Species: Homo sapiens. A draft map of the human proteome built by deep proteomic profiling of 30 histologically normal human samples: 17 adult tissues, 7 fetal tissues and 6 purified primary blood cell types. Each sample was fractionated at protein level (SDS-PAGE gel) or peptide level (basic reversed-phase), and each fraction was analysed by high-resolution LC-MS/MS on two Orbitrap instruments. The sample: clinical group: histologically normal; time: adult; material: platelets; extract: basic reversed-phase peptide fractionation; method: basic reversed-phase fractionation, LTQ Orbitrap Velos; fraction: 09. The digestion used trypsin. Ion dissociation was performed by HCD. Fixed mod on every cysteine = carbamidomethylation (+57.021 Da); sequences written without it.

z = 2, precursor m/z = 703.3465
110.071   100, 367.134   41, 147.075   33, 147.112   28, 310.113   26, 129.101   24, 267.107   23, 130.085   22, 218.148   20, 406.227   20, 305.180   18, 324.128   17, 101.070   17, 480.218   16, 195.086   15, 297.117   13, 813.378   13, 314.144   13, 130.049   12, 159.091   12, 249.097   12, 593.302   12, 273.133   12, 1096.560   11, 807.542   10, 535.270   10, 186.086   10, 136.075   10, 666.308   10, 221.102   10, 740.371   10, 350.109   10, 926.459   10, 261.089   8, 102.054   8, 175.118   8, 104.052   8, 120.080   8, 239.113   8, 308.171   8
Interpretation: [+43.0058]-EHGLIFMETSAK
Conf.: confident, 99%
Mods: carbamylation on the N-terminus; Chemical formula: C61H96N16O20S; Explained intensity: 66%; Bonds covered: 10 of 11; Neutral mass: 1404.678 Da; Order not fixed by the main ion series: E1-H2
Assignments: y1 (147.112), y2 (218.148), y3 (305.180), y4 (406.227), y5 (535.270), y6 (666.308), y7 (813.378), y8 (926.459), y10 (1096.560), b2 (310.113), b3 (367.134), b4 (480.218), b5 (593.302), b6 (740.371), y1-H2O (129.101), y1-NH3 (130.085), int(HG) (195.086), int(ME) (261.089), int(HGL) (308.171), imm(E) (102.054), imm(M) (104.052), imm(H) (110.071), imm(F) (120.080)